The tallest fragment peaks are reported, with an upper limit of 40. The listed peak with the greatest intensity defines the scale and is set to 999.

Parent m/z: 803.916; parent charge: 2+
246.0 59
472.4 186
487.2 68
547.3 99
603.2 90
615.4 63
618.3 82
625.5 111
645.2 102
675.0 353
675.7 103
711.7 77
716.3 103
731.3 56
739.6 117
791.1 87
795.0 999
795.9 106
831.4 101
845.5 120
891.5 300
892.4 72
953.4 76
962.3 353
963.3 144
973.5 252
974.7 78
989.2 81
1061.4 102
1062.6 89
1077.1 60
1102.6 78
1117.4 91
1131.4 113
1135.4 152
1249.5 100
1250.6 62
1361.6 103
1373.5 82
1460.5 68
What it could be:
1. EEVFEKEEDLIVK | confident
Modifications: none
Elemental formula: C72H115N15O26
Calculated monoisotopic mass: 1605.8138 Da
Share of listed intensity explained: 61%
Bonds covered: 9 of 12
Explained peaks: y2 = 246.0; y4 = 472.4; b4-H2O = 487.2; y10(2+) = 625.5; y11(2+) = 675.0; y6 = 716.3; y12(2+) = 739.6; parent-H2O(2+) = 795.0; y7 = 845.5; b7 = 891.5; b7+i = 892.4; y8 = 973.5; y8+i = 974.7; y9 = 1102.6; b9-H2O = 1117.4; b9 = 1135.4; y10 = 1249.5; y10+i = 1250.6; b11 = 1361.6

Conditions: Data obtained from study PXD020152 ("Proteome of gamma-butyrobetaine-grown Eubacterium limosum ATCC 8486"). Sample organism: Eubacterium limosum. Sample conditions: strain: ATCC 8486; genome: CP019962.1; material: cells; treatment: gamma-butyrobetaine as growth substrate; dose: 50 mM; medium: defined anaerobic low salt medium. Proteins were proteolysed with trypsin. The peptides were measured on Orbitrap Fusion. MS2 resolution: low (0.5 m/z tolerance).